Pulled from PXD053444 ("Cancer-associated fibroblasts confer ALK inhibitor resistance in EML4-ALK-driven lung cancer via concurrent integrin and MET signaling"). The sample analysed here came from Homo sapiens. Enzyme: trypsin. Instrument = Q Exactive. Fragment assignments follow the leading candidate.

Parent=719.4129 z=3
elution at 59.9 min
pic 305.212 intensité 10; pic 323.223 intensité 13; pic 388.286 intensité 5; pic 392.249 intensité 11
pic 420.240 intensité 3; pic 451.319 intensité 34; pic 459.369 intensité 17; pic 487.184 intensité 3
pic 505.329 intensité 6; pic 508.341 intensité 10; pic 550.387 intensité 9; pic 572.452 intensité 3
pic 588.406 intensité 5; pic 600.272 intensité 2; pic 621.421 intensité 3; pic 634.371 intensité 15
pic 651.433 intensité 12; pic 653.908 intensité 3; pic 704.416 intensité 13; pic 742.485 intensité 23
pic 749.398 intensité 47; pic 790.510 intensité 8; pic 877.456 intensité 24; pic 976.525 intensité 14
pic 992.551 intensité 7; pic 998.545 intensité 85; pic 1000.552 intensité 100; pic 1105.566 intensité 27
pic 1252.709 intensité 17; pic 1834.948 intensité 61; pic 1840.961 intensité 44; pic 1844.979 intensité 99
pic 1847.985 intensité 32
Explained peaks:
whole tag 305.212
b1 392.249
y1 451.319
b2 505.329
y2 550.387
b3 634.371
y3 651.433
y9++ 704.416
b4 749.398
y4-NH3 790.510
b5 877.456
b6 976.525
b7 1105.566
Sequences that fit:
1. [TMTpro]-SLEDQVEMLRTVK[TMTpro]	0.99
Formula: C81[13C]14H164N20[15N]4O29S
Monoisotopic mass: 2155.2168 Da
Mass error: +0.0 ppm
Share of listed intensity explained: 30%
Bond coverage: 10 of 12
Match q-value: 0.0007
Source protein: Glucosidase 2 subunit beta (PRKCSH, P14314)
Protein positions: 168-180
Species: Homo sapiens
Precursor neutral mass: 2155.217 Da
Residues whose order the peaks leave open: M8-R10